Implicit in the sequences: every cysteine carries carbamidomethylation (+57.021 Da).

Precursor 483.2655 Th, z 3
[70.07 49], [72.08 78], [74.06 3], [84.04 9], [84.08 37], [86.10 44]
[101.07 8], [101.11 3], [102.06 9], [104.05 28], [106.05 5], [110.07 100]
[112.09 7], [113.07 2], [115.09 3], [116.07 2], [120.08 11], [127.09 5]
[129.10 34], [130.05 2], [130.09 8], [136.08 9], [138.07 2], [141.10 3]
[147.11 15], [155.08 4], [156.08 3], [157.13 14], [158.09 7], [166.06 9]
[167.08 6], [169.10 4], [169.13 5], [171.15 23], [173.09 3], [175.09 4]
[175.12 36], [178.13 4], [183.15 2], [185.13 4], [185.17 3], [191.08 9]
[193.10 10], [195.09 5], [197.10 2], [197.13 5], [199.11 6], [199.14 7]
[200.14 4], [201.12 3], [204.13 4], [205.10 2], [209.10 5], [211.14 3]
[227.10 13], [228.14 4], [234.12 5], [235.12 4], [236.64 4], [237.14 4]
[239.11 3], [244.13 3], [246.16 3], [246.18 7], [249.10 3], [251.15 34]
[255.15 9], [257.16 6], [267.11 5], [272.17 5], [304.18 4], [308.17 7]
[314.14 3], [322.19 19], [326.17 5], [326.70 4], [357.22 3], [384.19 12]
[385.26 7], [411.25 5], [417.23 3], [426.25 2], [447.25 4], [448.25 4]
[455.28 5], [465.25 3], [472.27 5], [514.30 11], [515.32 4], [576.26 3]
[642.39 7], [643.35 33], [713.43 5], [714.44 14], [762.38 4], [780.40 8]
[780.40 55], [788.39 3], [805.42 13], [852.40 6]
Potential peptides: {"VVLGHHPYLNNGK": "more likely than not"}
Precursor neutral mass: 1446.775 Da
Fragment assignments: immonium P = 70.07, immonium V = 72.08, y1^2+ = 74.06, immonium K-17 = 84.08, immonium L/I = 86.10, immonium K = 101.11, immonium H = 110.07, y1-18 = 129.10, y1-17 = 130.09, immonium Y = 136.08, y1 = 147.11, a2 = 171.15, b2 = 199.14, y2 = 204.13, internal LGH = 308.17, b6^2+ = 322.19, y7-17 = 788.39, y7 = 805.42

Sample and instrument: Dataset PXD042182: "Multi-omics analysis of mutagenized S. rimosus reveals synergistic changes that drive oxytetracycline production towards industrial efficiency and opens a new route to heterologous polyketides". Biological source: Streptomyces rimosus subsp. rimosus. Experimental condition: material: cells. Enzymatic digestion was performed using trypsin. Acquisition instrument: Q Exactive HF. The peak lists were processed by MaxQuant, which moves fragments of known charge to their 1+ m/z.